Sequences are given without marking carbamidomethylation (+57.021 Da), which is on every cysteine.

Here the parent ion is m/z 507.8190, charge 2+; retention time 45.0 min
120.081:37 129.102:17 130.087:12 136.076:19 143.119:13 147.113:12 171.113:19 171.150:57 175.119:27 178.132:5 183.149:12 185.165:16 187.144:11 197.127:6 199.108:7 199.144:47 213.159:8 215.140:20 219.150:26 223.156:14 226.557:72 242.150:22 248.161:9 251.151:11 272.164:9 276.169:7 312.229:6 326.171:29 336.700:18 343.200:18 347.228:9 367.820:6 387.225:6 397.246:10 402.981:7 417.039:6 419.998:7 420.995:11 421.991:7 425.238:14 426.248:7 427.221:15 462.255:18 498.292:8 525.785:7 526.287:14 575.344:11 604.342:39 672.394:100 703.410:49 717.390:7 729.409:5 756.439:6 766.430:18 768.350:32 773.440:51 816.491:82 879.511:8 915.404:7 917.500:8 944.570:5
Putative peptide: VVIVTNLTR
Posterior probability: 98%
Formula: C45H83N13O13 | Precursor error: +0.1 ppm | Share of listed intensity explained: 28% | Cleavages seen: 5 of 8 | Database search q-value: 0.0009 | Precursor neutral mass: 1013.623 Da | Stretches of unproven order: T5-L7
Peak identities:
120.081 37 ?
129.102 17 ?
130.087 12 ?
136.076 19 ?
143.119 13 ?
147.113 12 ?
171.113 19 ?
171.150 57 a2
175.119 27 y1
178.132 5 ?
183.149 12 ?
185.165 16 ?
187.144 11 ?
197.127 6 ?
199.108 7 ?
199.144 47 b2
213.159 8 ?
215.140 20 ?
219.150 26 ?
223.156 14 ?
226.557 72 ?
242.150 22 ?
248.161 9 ?
251.151 11 ?
272.164 9 ?
276.169 7 y2
312.229 6 b3
326.171 29 ?
336.700 18 ?
343.200 18 y6-H2O++
347.228 9 ?
367.820 6 ?
387.225 6 ?
397.246 10 ?
402.981 7 ?
417.039 6 ?
419.998 7 ?
420.995 11 ?
421.991 7 ?
425.238 14 ?
426.248 7 ?
427.221 15 ?
462.255 18 ?
498.292 8 ?
525.785 7 ?
526.287 14 ?
575.344 11 ?
604.342 39 y5
672.394 100 ?
703.410 49 y6
717.390 7 ?
729.409 5 ?
756.439 6 ?
766.430 18 ?
768.350 32 ?
773.440 51 ?
816.491 82 y7
879.511 8 ?
915.404 7 ?
917.500 8 ?
944.570 5 ?

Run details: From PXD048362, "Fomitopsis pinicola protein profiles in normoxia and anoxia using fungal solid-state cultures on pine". The biological material was derived from Fomitopsis pinicola. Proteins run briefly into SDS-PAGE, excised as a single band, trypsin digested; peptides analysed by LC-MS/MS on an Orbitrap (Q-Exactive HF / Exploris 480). The protein sample was treated with trypsin for digestion. The measurements were made on Orbitrap Exploris 480.